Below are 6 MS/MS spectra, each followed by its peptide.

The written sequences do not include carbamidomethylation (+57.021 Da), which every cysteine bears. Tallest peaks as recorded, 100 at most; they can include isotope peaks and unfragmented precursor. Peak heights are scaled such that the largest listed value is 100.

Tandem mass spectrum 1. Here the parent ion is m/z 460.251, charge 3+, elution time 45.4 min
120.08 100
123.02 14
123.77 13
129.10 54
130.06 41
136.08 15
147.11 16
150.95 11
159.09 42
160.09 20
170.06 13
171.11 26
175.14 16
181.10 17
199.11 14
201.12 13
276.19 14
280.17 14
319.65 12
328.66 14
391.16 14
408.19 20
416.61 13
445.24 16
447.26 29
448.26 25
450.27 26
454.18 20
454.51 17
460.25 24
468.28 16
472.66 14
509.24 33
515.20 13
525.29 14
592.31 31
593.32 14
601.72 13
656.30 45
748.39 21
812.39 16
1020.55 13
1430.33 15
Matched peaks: 147.11 y1, 408.19 y3, 509.24 y4, 656.30 y5, 328.66 y5^2+, 812.39 y7, 171.11 b2, 468.28 b5, 129.10 y1-H2O, 391.16 y3-NH3, 445.24 y4-CH4SO, 592.31 y5-CH4SO, 319.65 y5-H2O^2+, 748.39 y7-CH4SO, 450.27 b5-H2O, 460.25 parent^3+, 120.08 immonium F
Likeliest peptide: LGVPTVGVFTNM(ox)K
Conf.: 99%

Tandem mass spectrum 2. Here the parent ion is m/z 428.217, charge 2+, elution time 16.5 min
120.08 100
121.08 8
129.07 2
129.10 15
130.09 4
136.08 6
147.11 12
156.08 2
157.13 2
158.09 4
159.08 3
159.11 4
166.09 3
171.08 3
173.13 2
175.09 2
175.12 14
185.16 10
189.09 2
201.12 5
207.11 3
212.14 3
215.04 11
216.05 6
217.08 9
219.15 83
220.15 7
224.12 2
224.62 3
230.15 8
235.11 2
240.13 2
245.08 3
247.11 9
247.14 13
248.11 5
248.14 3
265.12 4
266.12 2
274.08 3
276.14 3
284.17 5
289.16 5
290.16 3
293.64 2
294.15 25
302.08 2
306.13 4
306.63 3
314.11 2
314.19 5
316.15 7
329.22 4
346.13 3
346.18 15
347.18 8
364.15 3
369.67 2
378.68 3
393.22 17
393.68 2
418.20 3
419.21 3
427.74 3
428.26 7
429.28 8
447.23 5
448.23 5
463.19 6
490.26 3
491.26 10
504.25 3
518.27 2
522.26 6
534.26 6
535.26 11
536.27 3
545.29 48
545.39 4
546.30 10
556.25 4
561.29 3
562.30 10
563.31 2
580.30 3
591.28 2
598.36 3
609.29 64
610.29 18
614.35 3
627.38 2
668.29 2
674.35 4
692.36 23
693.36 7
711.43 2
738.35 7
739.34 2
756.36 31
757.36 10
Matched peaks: 147.11 y1, 294.15 y2, 393.22 y3, 522.26 y4, 609.29 y5, 756.36 y6, 378.68 y6^2+, 247.14 b2, 129.10 y1-H2O, 130.09 y1-NH3, 230.15 y2-CH4SO, 276.14 y2-H2O, 329.22 y3-CH4SO, 504.25 y4-H2O, 545.29 y5-CH4SO, 591.28 y5-H2O, 692.36 y6-CH4SO, 738.35 y6-H2O, 219.15 a2, 419.21 parent-H2O^2+, 189.09 SE-CO internal, 207.11 FS-CO internal, 217.08 SE internal, 235.11 FS internal, 247.11 VM(ox) internal, 316.15 SEV internal, 364.15 FSE internal, 120.08 immonium F, 121.08 immonium F 13C, 220.15 a2 13C, 248.14 b2 13C, 546.30 y5-CH4SO 13C, 610.29 y5 13C, 693.36 y6-CH4SO 13C, 757.36 y6 13C
Likeliest peptide: VFSEVM(ox)K
Conf.: 99%

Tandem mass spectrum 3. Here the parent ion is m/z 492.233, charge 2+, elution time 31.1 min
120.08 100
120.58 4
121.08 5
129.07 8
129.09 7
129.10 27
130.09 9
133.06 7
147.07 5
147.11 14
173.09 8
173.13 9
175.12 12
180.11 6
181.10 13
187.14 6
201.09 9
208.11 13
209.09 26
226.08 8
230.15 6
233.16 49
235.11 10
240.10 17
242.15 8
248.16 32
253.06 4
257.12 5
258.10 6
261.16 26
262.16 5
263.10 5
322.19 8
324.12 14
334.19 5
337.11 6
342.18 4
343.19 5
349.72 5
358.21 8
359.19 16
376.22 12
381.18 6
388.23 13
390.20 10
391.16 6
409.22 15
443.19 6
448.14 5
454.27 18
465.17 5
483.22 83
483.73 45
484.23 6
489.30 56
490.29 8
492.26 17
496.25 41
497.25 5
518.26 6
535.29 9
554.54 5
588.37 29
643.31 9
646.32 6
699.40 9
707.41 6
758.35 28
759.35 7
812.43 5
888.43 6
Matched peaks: 175.12 y1, 322.19 y2, 409.22 y3, 496.25 y4, 643.31 y5, 758.35 y6, 208.11 b2-H2O, 209.09 b2-NH3, 324.12 b3-NH3, 483.22 parent-H2O^2+, 120.08 immonium F, 121.08 immonium F 13C, 483.73 parent-H2O^2+ 13C, 484.23 parent-H2O^2+ 13C2, 497.25 y4 13C, 759.35 y6 13C
Likeliest peptide: QPDFSSFR
Conf.: 99%

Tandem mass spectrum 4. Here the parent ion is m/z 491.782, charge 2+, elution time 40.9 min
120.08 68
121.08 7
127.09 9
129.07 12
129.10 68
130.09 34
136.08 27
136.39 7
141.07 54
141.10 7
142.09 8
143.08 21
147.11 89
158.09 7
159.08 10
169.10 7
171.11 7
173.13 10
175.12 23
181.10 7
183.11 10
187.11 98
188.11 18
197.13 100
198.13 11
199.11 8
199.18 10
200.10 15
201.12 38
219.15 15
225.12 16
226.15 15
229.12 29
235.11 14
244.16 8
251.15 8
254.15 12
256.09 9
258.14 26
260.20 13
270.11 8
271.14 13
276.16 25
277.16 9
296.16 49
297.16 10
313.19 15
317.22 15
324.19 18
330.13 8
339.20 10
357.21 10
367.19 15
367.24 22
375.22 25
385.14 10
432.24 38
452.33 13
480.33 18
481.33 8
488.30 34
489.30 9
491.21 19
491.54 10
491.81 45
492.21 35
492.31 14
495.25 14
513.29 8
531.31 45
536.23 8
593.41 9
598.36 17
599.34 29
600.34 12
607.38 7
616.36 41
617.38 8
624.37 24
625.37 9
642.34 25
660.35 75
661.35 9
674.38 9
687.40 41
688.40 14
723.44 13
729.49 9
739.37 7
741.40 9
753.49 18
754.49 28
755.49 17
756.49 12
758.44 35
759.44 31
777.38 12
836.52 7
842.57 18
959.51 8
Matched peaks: 147.11 y1, 276.16 y2, 375.22 y3, 488.30 y4, 616.36 y5, 687.40 y6, 758.44 y7, 225.12 b2, 296.16 b3, 367.19 b4, 495.25 b5, 129.10 y1-H2O, 130.09 y1-NH3, 258.14 y2-H2O, 357.21 y3-H2O, 598.36 y5-H2O, 599.34 y5-NH3, 741.40 y7-NH3, 197.13 a2, 339.20 a4, 271.14 AAQ internal, 313.19 AQL internal, 198.13 a2 13C, 277.16 y2 13C, 297.16 b3 13C, 489.30 y4 13C, 600.34 y5-NH3 13C, 688.40 y6 13C, 759.44 y7 13C
Likeliest peptide: (pyro)-QIAAQLVEK
Conf.: 99%

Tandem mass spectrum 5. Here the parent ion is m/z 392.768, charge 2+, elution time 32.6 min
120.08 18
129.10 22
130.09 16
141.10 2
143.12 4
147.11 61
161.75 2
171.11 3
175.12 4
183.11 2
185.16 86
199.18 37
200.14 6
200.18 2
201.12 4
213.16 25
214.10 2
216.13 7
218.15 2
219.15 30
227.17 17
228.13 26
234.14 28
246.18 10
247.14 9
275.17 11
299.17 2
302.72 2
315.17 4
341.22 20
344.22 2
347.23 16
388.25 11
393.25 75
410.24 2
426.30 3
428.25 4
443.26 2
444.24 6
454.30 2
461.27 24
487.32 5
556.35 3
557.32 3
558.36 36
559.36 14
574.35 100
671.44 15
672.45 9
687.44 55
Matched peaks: 147.11 y1, 218.15 y2, 275.17 y3, 388.25 y4, 487.32 y5, 558.36 y6, 671.44 y7, 227.17 b2, 129.10 y1-H2O, 130.09 y1-NH3, 200.14 y2-H2O, 201.12 y2-NH3, 199.18 a2, 341.22 AVIG internal, 200.18 a2 13C, 559.36 y6 13C, 672.45 y7 13C
Likeliest peptide: ILAVIGAK
Conf.: 85%
Alternative assignments: IINLIAK - 10%

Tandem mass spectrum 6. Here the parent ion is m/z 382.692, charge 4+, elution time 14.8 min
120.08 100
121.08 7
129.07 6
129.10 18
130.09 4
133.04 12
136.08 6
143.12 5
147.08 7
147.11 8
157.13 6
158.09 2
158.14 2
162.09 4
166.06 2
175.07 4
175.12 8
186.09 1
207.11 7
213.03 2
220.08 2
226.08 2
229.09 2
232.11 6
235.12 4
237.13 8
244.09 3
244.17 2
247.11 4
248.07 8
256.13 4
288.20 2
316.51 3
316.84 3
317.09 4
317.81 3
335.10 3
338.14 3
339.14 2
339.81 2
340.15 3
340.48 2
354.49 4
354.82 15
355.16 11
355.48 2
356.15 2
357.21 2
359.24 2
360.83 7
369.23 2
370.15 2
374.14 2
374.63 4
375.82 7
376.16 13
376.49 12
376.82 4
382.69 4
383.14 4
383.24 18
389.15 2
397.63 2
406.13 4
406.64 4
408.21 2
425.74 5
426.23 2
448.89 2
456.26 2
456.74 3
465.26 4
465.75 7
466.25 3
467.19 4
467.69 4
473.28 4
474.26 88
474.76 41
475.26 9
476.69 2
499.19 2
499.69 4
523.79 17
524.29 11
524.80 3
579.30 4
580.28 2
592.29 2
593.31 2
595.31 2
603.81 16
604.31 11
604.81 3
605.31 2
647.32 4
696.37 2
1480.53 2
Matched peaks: 175.12 y1, 369.23 y3, 357.21 y6^2+, 425.74 y7^2+, 474.26 y8^2+, 316.51 y8^3+, 523.79 y9^2+, 603.81 y10^2+, 647.32 y11^2+, 158.09 y1-NH3, 696.37 y6-NH3, 465.26 y8-H2O^2+, 465.75 y8-NH3^2+, 207.11 a2, 382.69 parent^4+, 147.08 SS-CO internal, 175.07 SS internal, 220.08 SC-CO internal, 235.12 PH internal, 248.07 SC internal, 317.09 SSC-H2O internal, 335.10 SSC internal, 120.08 immonium F, 133.04 immonium C(cam), 121.08 immonium F 13C, 316.84 y8^3+ 13C, 466.25 y8-NH3^2+ 13C, 474.76 y8^2+ 13C, 475.26 y8^2+ 13C2, 524.29 y9^2+ 13C, 524.80 y9^2+ 13C2, 604.31 y10^2+ 13C, 604.81 y10^2+ 13C2, 605.31 y10^2+ 13C3
Likeliest peptide: FSSCVPHTSRPPR
Conf.: 99%

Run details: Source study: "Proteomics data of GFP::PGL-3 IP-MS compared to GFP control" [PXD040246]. Organism: Caenorhabditis elegans. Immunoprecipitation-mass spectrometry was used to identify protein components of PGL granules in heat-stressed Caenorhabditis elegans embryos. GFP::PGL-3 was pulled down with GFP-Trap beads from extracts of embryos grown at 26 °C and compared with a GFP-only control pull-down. Recorded for this sample: material: embryos; treatment: heat stress (26 °C); extract: GFP-Trap immunoprecipitation. Cleavage enzyme: trypsin. MS/MS on Orbitrap Exploris 480, fragmentation by HCD.